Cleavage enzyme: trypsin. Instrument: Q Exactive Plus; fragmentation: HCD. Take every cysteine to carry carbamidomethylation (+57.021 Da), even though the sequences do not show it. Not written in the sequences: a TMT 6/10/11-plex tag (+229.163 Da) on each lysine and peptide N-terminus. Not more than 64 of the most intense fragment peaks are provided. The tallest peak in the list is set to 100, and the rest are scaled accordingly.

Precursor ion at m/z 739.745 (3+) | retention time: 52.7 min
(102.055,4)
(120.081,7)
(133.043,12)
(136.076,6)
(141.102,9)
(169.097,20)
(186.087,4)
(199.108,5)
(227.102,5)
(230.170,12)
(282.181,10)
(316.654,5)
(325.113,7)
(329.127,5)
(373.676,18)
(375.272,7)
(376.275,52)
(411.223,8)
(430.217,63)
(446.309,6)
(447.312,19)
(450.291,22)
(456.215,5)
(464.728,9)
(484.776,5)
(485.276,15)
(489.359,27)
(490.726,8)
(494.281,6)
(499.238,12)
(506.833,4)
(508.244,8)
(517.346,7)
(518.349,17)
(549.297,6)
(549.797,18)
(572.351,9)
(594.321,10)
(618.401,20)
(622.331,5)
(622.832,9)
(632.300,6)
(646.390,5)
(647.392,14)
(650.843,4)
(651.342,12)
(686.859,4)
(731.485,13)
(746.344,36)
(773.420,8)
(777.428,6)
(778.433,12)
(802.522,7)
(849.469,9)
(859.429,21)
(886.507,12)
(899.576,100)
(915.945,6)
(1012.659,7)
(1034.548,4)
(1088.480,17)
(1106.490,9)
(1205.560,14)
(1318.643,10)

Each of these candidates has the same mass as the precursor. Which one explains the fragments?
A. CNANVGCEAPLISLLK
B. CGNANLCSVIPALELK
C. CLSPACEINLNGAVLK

Best fit: B
Counting the matched b and y ions gives 2 for A, 15 for B and 2 for C.

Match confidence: high, 99%
Peak identities: immonium E at 102.055; immonium C(cam) at 133.043; int(PA-CO) at 141.102; int(PA) at 169.097; int(NA) at 186.087; whole tag at 230.170; int(IPA) at 282.181; y1 at 376.275; int(PALE) at 411.223; y6++ at 450.291; y2 at 489.359; y7++ at 506.833; y3 at 618.401; b4 at 632.300; y4 at 731.485; b5 at 746.344; y5 at 802.522; b6 at 859.429; y6 at 899.576; y7 at 1012.659; b8-H2O at 1088.480; b8 at 1106.490; b9 at 1205.560; b10 at 1318.643